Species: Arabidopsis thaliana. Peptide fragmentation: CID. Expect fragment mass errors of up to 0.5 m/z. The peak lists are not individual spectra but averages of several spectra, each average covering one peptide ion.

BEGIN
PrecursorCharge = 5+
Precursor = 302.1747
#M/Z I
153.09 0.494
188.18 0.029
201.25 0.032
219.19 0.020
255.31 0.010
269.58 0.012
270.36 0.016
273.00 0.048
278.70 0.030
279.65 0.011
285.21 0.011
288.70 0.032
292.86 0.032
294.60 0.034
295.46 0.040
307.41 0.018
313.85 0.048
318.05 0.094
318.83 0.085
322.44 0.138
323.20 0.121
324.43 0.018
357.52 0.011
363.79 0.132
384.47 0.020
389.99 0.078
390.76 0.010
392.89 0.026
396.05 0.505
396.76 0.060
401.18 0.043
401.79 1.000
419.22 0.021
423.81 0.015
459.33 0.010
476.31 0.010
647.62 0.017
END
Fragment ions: 363.79 y10^3, 419.22 b2 +[iTRAQ8plex]-GG, 401.18 b2-18, 401.79 y6^2 or b7^2
Leading candidate: [iTRAQ8plex]-GGGGATPRFVQR, 70%